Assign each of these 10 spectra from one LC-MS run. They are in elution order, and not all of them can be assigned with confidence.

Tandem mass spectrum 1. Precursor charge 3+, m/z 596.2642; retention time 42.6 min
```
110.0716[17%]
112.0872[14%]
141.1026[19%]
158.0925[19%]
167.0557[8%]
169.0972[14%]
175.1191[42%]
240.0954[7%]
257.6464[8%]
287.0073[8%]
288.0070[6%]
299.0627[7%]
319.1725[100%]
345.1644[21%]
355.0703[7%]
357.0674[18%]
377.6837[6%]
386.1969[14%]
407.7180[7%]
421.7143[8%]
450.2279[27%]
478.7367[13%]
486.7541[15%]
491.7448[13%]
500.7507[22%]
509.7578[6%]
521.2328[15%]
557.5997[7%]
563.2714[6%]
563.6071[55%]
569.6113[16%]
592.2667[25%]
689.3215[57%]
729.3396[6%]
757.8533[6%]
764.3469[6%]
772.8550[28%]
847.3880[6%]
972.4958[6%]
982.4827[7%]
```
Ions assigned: 112.09: immonium R-NH3; 141.10: internal PA-CO; 158.09: y1-NH3; 169.10: internal PA; 175.12: y1; 257.65: b4-H3PO4++; 319.17: y3; 345.16: y7++; 386.20: b6-H3PO4++; 421.71: b7-H3PO4++; 450.23: b8-H3PO4++; 500.75: b9-H3PO4++; 521.23: y5; 563.61: parent-H3PO4+++; 592.27: y6; 689.32: y7; 729.34: y15-H3PO4++; 757.85: b15-H3PO4++; 847.39: y9
Peptide call: [iTRAQ4plex]-SGS[Phospho]REQAGTPASDGSR
P(correct): 70%
Lower-ranked matches: [iTRAQ4plex]-S[Phospho]GSREQAGTPASDGSR, probability 25%
The peaks do not settle the modification site.

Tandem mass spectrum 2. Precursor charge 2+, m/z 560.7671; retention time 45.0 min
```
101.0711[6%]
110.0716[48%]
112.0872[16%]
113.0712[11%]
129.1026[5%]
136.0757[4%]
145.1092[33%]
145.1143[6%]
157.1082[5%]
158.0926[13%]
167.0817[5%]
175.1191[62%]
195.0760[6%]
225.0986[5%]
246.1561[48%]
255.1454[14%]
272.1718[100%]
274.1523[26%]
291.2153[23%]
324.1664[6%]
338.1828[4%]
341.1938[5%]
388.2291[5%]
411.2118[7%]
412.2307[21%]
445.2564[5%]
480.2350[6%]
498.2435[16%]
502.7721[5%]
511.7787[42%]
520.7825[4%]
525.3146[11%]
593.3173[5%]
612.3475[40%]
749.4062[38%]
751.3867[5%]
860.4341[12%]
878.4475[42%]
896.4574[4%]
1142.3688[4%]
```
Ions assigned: 110.07: immonium H; 112.09: immonium R-NH3; 145.11: whole tag; 157.11: y1-H2O; 158.09: y1-NH3; 175.12: y1; 225.10: internal HS; 246.16: a1; 255.15: y2-NH3; 272.17: y2; 274.15: b1; 338.18: internal HSL; 341.19: y3-H3PO4; 411.21: b2; 412.23: y4-H3PO4; 480.24: b3-H2O; 498.24: b3; 511.78: parent-H3PO4++; 525.31: y5-H3PO4; 593.32: b4-H2O; 612.35: y6-H3PO4; 749.41: y7-H3PO4; 751.39: b6-H3PO4
Peptide call: [iTRAQ4plex]-EHSLAS[Phospho]PR
P(correct): 99%
Backbone bonds with an ion: 5 of 7; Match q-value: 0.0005; Residues the ladder does not order: L4-S6

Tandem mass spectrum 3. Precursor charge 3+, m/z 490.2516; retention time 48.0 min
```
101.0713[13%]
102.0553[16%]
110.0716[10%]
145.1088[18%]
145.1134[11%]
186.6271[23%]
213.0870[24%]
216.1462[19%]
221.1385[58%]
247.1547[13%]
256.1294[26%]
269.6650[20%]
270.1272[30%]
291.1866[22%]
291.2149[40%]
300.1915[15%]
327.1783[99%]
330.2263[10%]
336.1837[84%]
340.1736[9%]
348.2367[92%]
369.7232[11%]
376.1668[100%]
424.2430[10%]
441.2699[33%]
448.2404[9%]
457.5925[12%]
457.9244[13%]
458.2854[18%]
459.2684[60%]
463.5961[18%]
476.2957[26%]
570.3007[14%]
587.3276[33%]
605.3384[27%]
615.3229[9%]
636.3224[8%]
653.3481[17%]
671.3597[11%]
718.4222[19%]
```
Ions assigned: 101.07: immonium Q; 102.06: immonium E; 145.11: whole tag; 186.63: b2++; 213.09: internal PD; 216.15: b1; 221.14: b3-H3PO4++; 269.67: b4-H3PO4++; 270.13: b3++; 291.21: y1; 327.18: b5-H3PO4++; 330.23: y2-H2O; 348.24: y2; 376.17: b5++; 441.27: b3-H3PO4; 448.24: b7-H3PO4++; 457.59: parent-H3PO4+++; 457.92: parent-H3PO4+++ isotope; 458.29: y3-H2O; 459.27: y3-NH3; 476.30: y3; 587.33: y4-H2O; 605.34: y4; 653.35: b5-H3PO4; 718.42: y5
Peptide call: [iTRAQ4plex]-ARS[Phospho]PDIEQGK[iTRAQ4plex]
P(correct): 99%
Backbone bonds with an ion: 8 of 9; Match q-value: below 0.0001; Residues the ladder does not order: P4-D5

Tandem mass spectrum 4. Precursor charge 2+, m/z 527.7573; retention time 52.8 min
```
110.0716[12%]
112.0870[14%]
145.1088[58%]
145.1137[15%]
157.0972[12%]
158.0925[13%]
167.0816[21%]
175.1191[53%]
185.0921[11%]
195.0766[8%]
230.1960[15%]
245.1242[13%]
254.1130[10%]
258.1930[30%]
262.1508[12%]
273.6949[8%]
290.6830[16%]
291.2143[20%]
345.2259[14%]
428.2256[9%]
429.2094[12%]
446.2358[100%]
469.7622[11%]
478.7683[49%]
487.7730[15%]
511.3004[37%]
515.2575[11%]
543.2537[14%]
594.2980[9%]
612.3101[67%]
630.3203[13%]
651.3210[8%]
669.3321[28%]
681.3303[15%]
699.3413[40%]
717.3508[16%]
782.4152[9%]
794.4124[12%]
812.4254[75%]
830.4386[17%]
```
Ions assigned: 112.09: immonium R-NH3; 145.11: whole tag; 157.10: internal SP-CO; 158.09: y1-NH3; 167.08: internal SP-H2O; 175.12: y1; 185.09: internal SP; 230.20: a1; 245.12: y2-NH3; 258.19: b1; 262.15: y2; 345.23: b2; 428.23: y4-H2O; 429.21: y4-NH3; 446.24: y4; 478.77: parent-H3PO4++; 511.30: b4-H3PO4; 515.26: y5-H3PO4; 612.31: y6-H3PO4; 699.34: y7-H3PO4; 782.42: b7-H3PO4
Peptide call: [iTRAQ4plex]-LSPS[Phospho]PSSR
P(correct): 99%
Backbone bonds with an ion: 5 of 7; Residues the ladder does not order: P3-S4, P5-S6

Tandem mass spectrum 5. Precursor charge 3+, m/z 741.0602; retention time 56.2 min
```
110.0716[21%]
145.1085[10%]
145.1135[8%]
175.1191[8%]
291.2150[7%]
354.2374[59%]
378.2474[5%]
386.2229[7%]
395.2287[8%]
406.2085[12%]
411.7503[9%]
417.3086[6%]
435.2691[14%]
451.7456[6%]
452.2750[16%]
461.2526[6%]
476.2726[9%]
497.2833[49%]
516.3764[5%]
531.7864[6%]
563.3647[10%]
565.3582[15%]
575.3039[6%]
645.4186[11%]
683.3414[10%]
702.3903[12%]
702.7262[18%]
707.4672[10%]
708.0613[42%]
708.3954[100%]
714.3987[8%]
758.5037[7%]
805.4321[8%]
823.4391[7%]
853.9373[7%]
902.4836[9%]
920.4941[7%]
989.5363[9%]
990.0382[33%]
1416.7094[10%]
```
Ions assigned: 145.11: whole tag; 291.22: y1; 354.24: y4++; 378.25: y2; 411.75: y5++; 417.31: b1; 435.27: y3; 476.27: y6++; 516.38: b2; 531.79: y7-H2O++; 575.30: y8-H3PO4++; 645.42: b3; 683.34: y10-H3PO4++; 707.47: y4; 708.40: parent-H3PO4+++; 758.50: b4; 853.94: y13-H3PO4++; 1416.71: b10-H3PO4
Peptide call: [iTRAQ4plex]-K[iTRAQ4plex]VELSES[Phospho]EEDK[iTRAQ4plex]GSK[iTRAQ4plex]
P(correct): 70%
Lower-ranked matches: [iTRAQ4plex]-K[iTRAQ4plex]VELS[Phospho]ESEEDK[iTRAQ4plex]GSK[iTRAQ4plex], probability 15%
The peaks do not settle the modification site.

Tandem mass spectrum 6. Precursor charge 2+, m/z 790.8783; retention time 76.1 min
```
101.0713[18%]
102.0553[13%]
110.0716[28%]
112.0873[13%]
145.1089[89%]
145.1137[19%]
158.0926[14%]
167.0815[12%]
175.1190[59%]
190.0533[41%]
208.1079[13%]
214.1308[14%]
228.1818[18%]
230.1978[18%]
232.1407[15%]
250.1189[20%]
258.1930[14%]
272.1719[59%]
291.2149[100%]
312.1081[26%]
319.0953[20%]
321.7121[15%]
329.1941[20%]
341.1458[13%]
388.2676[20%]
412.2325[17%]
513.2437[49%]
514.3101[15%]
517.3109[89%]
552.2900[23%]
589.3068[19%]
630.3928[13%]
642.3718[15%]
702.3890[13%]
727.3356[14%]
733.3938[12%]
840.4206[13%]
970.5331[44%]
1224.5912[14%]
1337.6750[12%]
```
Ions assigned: 102.06: immonium E; 145.11: whole tag; 291.21: y1; 312.11: b1; 341.15: internal PGGE; 513.24: b4-H3PO4; 517.31: y3; 630.39: y4; 970.53: y8
Peptide call: [iTRAQ4plex]-S[Phospho]PSDPGGELPEK[iTRAQ4plex]
P(correct): 55%
Lower-ranked matches: [iTRAQ4plex]-SPS[Phospho]DPGGELPEK[iTRAQ4plex], probability 30%
The peaks do not settle the modification site.

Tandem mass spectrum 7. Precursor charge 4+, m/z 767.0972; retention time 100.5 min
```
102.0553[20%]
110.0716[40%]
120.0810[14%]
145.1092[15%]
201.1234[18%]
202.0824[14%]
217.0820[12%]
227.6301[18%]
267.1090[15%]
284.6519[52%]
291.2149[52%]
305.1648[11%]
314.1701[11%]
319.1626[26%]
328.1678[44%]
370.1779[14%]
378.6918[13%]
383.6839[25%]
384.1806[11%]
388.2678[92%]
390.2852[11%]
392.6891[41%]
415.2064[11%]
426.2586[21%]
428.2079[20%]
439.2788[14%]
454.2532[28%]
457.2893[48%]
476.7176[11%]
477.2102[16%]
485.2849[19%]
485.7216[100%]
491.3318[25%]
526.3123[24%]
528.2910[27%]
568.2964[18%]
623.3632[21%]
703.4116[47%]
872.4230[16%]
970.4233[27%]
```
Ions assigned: 102.06: immonium E; 110.07: immonium H; 120.08: immonium F; 145.11: whole tag; 202.08: internal NS; 217.08: internal SE; 227.63: b3++; 267.11: internal EH; 284.65: b4++; 291.21: y1; 319.16: b5-H2O++; 328.17: b5++; 370.18: y5++; 383.68: b6-H2O++; 388.27: y2; 392.69: b6++; 426.26: a3; 428.21: b7++; 454.25: b3; 457.29: y3-H3PO4; 476.72: b8-H2O++; 477.21: b8-NH3++; 485.72: b8++; 568.30: b4
Peptide call: [iTRAQ4plex]-TAHNSEADLEESFNEHELEPSS[Phospho]PK[iTRAQ4plex]
P(correct): 85%
Backbone bonds with an ion: 9 of 23; Residues the ladder does not order: T1-H3, L9-E19, P20-S22

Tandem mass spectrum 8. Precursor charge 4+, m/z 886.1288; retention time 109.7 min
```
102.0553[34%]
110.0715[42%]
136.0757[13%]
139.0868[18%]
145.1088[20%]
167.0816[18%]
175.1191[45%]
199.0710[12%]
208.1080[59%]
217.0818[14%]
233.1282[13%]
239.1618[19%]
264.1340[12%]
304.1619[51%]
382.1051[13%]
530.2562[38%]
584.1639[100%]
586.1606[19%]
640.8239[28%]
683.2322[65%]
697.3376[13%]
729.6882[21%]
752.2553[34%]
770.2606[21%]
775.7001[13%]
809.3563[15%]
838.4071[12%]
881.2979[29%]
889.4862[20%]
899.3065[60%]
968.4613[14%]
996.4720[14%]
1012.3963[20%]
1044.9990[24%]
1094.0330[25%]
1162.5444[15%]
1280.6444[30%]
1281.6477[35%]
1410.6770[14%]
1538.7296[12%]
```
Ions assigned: 102.06: immonium E; 110.07: immonium H; 136.08: immonium Y; 145.11: whole tag; 175.12: y1; 304.16: y2; 530.26: y4; 640.82: y9++; 889.49: y6; 996.47: y15++; 1045.00: y16++; 1280.64: y9; 1281.65: y9 isotope
Peptide call: [iTRAQ4plex]-C[Carbamidomethyl]SDVS[Phospho]ELSSS[Phospho]PPGPYHQEPYMSK[iTRAQ4plex]PEER
P(correct): 30%
Lower-ranked matches: [iTRAQ4plex]-C[Carbamidomethyl]S[Phospho]DVSELSSS[Phospho]PPGPYHQEPYMSK[iTRAQ4plex]PEER, probability 15%; [iTRAQ4plex]-C[Carbamidomethyl]S[Phospho]DVS[Phospho]ELSSSPPGPYHQEPYMSK[iTRAQ4plex]PEER, probability 10%; [iTRAQ4plex]-C[Carbamidomethyl]SDVS[Phospho]ELSS[Phospho]SPPGPYHQEPYMSK[iTRAQ4plex]PEER, probability 10%
The peaks do not settle the modification site.

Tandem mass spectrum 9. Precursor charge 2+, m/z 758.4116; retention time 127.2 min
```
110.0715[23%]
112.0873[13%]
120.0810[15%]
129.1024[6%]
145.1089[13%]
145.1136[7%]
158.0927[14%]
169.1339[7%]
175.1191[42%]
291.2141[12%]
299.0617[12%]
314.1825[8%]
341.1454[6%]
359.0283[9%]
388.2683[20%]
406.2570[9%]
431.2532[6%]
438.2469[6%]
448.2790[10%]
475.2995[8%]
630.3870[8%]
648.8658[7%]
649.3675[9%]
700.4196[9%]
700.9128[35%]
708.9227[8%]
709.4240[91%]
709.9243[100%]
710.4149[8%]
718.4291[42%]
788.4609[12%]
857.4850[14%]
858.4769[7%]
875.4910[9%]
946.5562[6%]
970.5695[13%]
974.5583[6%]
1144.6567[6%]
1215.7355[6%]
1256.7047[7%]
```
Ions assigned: 112.09: immonium R-NH3; 120.08: immonium F; 145.11: whole tag; 158.09: y1-NH3; 175.12: y1; 314.18: y3-NH3; 431.25: b2-NH3; 438.25: b7-H3PO4++; 448.28: b2; 630.39: y6; 709.42: parent-H3PO4++; 709.92: parent-H3PO4++ isotope; 788.46: y8; 857.49: y9-H3PO4; 875.49: b7-H3PO4; 970.57: y10-H3PO4; 974.56: b8-H3PO4; 1144.66: b10-H3PO4
Peptide call: [iTRAQ4plex]-FRLS[Phospho]SASVLGVR
P(correct): 85%
Lower-ranked matches: [iTRAQ4plex]-FRLSS[Phospho]ASVLGVR, probability 5%; [iTRAQ4plex]-FRLSSAS[Phospho]VLGVR, probability 5%
The peaks do not settle the modification site.
Backbone bonds with an ion: 4 of 11; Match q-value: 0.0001; Residues the ladder does not order: F1-R2, L3-S4, S5-A6, S7-V11

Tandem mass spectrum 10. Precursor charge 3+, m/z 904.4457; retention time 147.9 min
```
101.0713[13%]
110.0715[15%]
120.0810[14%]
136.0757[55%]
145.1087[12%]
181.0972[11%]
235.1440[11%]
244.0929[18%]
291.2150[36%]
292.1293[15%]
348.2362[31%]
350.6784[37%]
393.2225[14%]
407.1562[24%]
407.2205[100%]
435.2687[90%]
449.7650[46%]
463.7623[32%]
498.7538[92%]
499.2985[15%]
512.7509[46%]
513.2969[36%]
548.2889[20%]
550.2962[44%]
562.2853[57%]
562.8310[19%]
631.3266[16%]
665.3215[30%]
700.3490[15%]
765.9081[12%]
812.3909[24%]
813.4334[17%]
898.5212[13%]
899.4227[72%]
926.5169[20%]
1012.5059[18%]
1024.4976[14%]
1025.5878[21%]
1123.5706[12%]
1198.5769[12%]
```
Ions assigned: 101.07: immonium Q; 120.08: immonium F; 136.08: immonium Y; 145.11: whole tag; 244.09: internal QD; 291.22: y1; 292.13: internal YQ; 348.24: y2; 350.68: b5-H3PO4++; 407.16: internal YQD; 407.22: b6-H3PO4++; 435.27: y3; 463.76: b7-H3PO4++; 512.75: b7++; 513.30: b8-H3PO4++; 550.30: y4; 562.29: b8++; 562.83: b9-H3PO4++; 631.33: b4; 665.32: y5; 700.35: b5-H3PO4; 765.91: b12-H3PO4++; 812.39: y6; 813.43: b6-H3PO4; 899.42: y7; 926.52: b7-H3PO4; 1012.51: y8; 1024.50: b7; 1025.59: b8-H3PO4; 1123.57: b8; 1198.58: y10
Peptide call: [iTRAQ4plex]-SQRDS[Phospho]LIVVYQDAISFDDSGK[iTRAQ4plex]
P(correct): 98%
Backbone bonds with an ion: 12 of 20; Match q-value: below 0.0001; Residues the ladder does not order: S1-D4, S5-I7, V9-Q11, D12-A13

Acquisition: Sample: Mus musculus. Recorded for this sample: material: primary astrocytes; extract: singly phosphorylated peptides; fraction: 2. enzyme=trypsin. Acquired on Q Exactive.